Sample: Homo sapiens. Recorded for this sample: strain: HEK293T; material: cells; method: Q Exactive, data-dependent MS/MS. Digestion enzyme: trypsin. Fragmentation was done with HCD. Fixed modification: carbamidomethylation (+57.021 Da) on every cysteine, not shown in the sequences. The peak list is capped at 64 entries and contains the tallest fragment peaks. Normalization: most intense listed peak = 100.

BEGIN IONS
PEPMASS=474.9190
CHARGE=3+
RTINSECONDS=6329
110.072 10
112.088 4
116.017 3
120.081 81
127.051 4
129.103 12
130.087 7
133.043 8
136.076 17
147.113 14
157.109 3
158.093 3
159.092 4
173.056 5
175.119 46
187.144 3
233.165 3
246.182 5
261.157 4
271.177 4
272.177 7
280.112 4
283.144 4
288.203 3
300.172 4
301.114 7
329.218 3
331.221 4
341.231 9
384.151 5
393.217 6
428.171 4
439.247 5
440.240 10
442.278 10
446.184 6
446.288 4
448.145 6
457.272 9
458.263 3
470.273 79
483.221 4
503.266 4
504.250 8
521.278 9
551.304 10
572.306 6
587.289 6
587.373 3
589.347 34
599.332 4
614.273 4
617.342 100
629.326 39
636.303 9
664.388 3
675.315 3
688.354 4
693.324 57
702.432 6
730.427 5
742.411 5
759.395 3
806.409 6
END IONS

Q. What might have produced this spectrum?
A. RLAEFLGDQM[Oxidation]VK - 99%

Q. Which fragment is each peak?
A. [(112.088, "imm(R-NH3)"), (120.081, "imm(F)"), (129.103, "y1-H2O"), (130.087, "y1-NH3"), (147.113, "y1"), (173.056, "internal-GD"), (246.182, "y2"), (300.172, "b5-H2O^2+"), (301.114, "internal-GDQ"), (329.218, "y3-CH4SO"), (341.231, "b3"), (393.217, "y3"), (442.278, "a4"), (470.273, "b4"), (503.266, "y4-H2O"), (504.250, "y4-NH3"), (521.278, "y4"), (572.306, "y5-CH4SO"), (589.347, "a5"), (599.332, "b5-H2O"), (617.342, "b5"), (629.326, "y6-CH4SO"), (636.303, "y5"), (675.315, "y6-H2O"), (693.324, "y6"), (702.432, "a6"), (730.427, "b6"), (742.411, "y7-CH4SO"), (806.409, "y7")]

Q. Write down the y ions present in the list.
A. y1, y2, y3, y4, y5, y6 and y7.

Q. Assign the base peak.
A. m/z 617.342 represents b5, namely the first 5 residues (RLAEF), charge 1+.

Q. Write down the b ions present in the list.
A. b3, b4, b5 and b6.